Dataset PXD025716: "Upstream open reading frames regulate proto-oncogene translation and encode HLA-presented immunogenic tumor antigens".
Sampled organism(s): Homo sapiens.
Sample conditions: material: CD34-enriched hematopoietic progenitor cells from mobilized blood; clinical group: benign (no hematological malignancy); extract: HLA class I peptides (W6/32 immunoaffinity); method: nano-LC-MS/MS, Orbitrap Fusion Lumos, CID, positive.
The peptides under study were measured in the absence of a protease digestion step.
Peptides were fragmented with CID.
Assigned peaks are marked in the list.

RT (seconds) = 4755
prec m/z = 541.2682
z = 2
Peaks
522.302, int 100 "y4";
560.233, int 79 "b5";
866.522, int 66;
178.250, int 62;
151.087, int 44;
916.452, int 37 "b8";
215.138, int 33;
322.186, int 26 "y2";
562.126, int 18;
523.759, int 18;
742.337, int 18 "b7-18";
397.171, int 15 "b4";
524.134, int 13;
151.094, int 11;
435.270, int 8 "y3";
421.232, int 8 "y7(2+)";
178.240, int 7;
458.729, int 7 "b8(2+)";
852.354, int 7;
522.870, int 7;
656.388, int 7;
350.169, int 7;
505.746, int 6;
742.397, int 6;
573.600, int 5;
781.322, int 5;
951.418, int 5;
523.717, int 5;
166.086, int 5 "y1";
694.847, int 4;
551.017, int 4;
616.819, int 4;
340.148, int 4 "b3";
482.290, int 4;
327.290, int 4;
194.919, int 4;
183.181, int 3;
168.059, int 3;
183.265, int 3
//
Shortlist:
  (-17.03)-QEVGYSIRF - 99%
Molecular formula: C50H72N12O15
Theoretical neutral mass: 1080.5240 Da
Explained intensity: 45%
Cleavages seen: 7 of 8
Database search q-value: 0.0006
From protein: ATP-dependent RNA helicase DHX15 (DHX15, O43143)
Species: Homo sapiens
Measured neutral mass: 1080.522 Da
Order not shown by the fragments: Q1-E2